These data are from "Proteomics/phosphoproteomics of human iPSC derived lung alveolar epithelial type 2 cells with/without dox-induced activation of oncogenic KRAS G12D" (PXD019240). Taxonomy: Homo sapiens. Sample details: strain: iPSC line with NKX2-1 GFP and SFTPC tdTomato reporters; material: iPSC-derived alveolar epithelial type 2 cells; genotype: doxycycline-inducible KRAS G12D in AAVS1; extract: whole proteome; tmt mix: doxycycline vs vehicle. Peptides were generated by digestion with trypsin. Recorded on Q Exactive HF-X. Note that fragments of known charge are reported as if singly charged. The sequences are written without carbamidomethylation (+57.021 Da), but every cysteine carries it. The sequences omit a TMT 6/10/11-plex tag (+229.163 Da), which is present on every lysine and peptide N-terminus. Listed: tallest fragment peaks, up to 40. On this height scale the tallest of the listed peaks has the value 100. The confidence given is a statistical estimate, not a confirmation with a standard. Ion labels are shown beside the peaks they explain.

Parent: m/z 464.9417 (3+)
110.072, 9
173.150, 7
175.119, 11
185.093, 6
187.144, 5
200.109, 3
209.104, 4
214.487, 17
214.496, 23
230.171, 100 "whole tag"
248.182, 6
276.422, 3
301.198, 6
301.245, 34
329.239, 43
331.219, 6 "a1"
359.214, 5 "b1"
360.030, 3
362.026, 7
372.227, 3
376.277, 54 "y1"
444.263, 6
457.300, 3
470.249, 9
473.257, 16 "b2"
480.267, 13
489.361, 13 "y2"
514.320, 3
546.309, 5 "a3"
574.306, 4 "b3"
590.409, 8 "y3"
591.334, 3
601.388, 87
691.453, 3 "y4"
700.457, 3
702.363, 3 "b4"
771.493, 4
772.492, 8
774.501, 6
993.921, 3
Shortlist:
1. ENTQTTIK, very high, 99%
Mods: only the fixed ones
Molecular formula: C54[13C]8H107N13[15N]2O20
Mass error: +0.5 ppm
Share of listed intensity explained: 39%
Bonds covered: 7 of 7
Species: Homo sapiens
Order not shown by the fragments: none